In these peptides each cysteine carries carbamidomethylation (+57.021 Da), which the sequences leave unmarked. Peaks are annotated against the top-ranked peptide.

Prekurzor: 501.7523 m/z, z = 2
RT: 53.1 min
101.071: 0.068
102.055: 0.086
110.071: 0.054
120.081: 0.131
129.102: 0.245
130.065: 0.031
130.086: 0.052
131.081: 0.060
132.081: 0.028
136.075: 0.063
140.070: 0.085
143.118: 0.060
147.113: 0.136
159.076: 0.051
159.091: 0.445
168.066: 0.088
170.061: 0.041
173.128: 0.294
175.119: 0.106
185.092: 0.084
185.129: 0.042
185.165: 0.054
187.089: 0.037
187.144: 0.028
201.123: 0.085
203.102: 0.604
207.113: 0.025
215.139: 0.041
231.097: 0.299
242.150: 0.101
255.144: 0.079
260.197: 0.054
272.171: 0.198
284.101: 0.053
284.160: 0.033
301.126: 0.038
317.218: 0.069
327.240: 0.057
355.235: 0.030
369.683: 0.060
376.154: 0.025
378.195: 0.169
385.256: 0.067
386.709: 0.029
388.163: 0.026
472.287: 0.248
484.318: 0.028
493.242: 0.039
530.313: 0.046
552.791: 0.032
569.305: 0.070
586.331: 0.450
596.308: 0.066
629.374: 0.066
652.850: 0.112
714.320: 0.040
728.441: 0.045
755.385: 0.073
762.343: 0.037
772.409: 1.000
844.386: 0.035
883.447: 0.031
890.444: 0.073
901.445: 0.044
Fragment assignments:
175.119	y1
272.171	y2
385.256	y3
472.287	y4
586.331	y5
772.409	y6
386.709	y6^2
901.445	y7
231.097	b2
255.144	y2-NH3
569.305	y5-NH3
755.385	y6-NH3
378.195	y6-NH3^2
883.447	y7-H2O
203.102	a2
493.242	parent-NH3^2
173.128	internal-SL-CO
201.123	internal-SL
301.126	internal-WN
388.163	internal-WNS
102.055	immonium E
159.091	immonium W
Sequence: TEWNSLPR 0.99
Modified residues: none; Chemical formula: C44H67N13O14; Calculated monoisotopic mass: 1001.4930 Da; Cleavages seen: 7 of 7; Order taken from the database: none

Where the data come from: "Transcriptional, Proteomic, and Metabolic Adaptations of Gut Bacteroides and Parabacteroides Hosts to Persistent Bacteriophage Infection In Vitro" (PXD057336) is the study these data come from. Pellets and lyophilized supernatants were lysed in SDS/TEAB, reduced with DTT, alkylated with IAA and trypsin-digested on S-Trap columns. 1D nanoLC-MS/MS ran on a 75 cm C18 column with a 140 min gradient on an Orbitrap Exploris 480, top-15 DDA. Proteins were subjected to digestion with trypsin. The fragmentation method was HCD, and the measurements were made on Orbitrap Exploris 480.